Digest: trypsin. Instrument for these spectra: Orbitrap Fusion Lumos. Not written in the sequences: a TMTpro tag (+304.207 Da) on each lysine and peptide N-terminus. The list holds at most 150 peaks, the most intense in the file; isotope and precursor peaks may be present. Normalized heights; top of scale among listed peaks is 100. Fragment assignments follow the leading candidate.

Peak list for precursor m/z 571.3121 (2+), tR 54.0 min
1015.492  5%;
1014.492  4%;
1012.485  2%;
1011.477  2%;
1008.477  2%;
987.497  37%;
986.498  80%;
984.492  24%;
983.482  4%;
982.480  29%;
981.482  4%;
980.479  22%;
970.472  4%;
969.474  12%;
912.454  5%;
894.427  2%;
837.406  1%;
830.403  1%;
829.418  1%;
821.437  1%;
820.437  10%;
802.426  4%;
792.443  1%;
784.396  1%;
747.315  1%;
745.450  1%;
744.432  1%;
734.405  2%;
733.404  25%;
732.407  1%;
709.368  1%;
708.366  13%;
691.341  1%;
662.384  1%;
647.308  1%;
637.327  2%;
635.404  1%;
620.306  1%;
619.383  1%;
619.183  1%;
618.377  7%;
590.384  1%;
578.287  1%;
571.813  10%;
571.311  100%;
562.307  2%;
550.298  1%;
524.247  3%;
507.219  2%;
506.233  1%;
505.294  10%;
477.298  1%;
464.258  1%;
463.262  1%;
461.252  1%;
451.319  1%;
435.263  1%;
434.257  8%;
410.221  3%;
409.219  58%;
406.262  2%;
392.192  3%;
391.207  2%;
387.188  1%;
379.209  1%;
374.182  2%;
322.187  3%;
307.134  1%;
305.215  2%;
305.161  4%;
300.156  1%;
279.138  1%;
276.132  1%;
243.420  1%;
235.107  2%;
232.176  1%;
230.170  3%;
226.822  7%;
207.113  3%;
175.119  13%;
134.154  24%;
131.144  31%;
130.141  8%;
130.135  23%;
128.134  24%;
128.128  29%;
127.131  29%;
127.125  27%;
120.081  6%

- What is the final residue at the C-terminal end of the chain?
  It is arginine (R).

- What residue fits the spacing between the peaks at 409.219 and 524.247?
  gap=115.028; residue=aspartate (D); residue mass=115.027

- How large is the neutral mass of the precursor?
  1140.610 Da, where the mass equals 2 times (m/z − 1.00728).

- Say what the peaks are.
  120.08 [F immonium]; 127.13 [reporter ion]; 127.13 [reporter ion]; 128.13 [reporter ion]; 128.13 [reporter ion]; 130.14 [reporter ion]; 130.14 [reporter ion]; 131.14 [reporter ion]; 134.15 [reporter ion]; 175.12 [y1]; 207.11 [int. SF-CO]; 235.11 [int. SF]; 300.16 [int. ALD]; 305.16 [y2-NH3]; 305.22 [tag ion]; 322.19 [y2]; 387.19 [int. ALDS]; 391.21 [y3-H2O]; 392.19 [y3-NH3]; 406.26 [a1]; 409.22 [y3]; 410.22 [y3 13C]; 434.26 [b1]; 435.26 [b1 13C]; 477.30 [a2]; 505.29 [b2]; 506.23 [y4-H2O]; 507.22 [y4-NH3]; 524.25 [y4]; 562.31 [parent-H2O++]; 571.31 [parent++]; 571.81 [parent++ 13C]; 590.38 [a3]; 618.38 [b3]; 619.38 [b3 13C]; 620.31 [y5-NH3]; 637.33 [y5]; 691.34 [y6-NH3]; 708.37 [y6]; 709.37 [y6 13C]; 733.40 [b4]; 734.41 [b4 13C]; 792.44 [a5]; 802.43 [b5-H2O]; 820.44 [b5]; 821.44 [b5 13C]

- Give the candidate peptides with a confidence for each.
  {"EALDSFR": "confident"}